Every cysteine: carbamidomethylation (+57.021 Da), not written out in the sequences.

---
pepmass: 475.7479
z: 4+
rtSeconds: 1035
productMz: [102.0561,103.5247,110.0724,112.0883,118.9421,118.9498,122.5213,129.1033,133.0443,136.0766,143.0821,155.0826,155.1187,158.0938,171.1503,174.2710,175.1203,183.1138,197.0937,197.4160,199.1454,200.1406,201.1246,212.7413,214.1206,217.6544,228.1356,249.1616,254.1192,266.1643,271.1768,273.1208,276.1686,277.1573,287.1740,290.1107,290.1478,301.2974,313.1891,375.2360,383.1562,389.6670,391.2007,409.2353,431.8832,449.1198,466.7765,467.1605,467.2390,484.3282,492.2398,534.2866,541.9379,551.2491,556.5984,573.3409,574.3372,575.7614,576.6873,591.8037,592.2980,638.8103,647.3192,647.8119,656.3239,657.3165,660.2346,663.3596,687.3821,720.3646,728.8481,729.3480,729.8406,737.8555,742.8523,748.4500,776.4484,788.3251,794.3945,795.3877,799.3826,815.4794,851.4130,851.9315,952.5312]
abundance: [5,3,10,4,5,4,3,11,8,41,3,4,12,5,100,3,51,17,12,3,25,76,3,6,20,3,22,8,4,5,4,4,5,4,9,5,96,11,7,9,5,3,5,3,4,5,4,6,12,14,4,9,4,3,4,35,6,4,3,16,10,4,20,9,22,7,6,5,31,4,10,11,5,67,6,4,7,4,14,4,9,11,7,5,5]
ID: VVNLYEDDHKNPTVTR
Match confidence: 0.99
Close rivals: none close
Modified residues: none; Calculated monoisotopic mass: 1898.9486 Da; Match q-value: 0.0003; Protein match: Pappalysin-1 (PAPPA, Q13219); Protein positions: 357-372; Protein's organism: Homo sapiens
Assigned peaks: imm(E) at 102.0561, imm(H) at 110.0724, imm(R-NH3) at 112.0883, imm(Y) at 136.0766, y1-NH3 at 158.0938, a2 at 171.1503, y1 at 175.1203, int TV-H2O at 183.1138, b2 at 199.1454, int NL-CO at 200.1406, int TV at 201.1246, int VN at 214.1206, int NL at 228.1356, int LY-CO at 249.1616, int HK at 266.1643, y2 at 276.1686, int LY at 277.1573, y5^2 at 287.1740, b3 at 313.1891, y3 at 375.2360, int NLY at 391.2007, y12^3 at 492.2398, y9^2 at 534.2866, y5 at 573.3409, y10^2 at 591.8037, y11-H2O^2 at 647.3192, y11-NH3^2 at 647.8119, y11^2 at 656.3239, y6 at 687.3821, y12-H2O^2 at 728.8481, y12-NH3^2 at 729.3480, y12^2 at 737.8555, y13^2 at 794.3945, y7 at 815.4794, y14^2 at 851.4130, y8 at 952.5312

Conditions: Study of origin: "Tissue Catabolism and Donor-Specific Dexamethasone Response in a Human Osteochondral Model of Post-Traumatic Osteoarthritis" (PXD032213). Sample from Homo sapiens. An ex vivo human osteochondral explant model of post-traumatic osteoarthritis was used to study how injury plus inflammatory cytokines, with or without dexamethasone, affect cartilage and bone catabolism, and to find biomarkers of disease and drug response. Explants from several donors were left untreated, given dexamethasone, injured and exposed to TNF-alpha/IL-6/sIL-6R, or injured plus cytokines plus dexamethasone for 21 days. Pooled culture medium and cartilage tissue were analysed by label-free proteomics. The sample: material: explant culture medium; clinical group: normal (Collins grade 0-1); treatment: mechanical injury + TNF-alpha/IL-6/sIL-6R; dose: 60% strain impact; 25 ng/mL TNF-alpha + 50 ng/mL IL-6 + 250 ng/mL sIL-6R; time: pooled medium days 3-21; medium: low-glucose phenol red-free DMEM. Peptides were produced with trypsin as the protease. The instrument in this experiment was Q Exactive HF-X; ions were fragmented by HCD.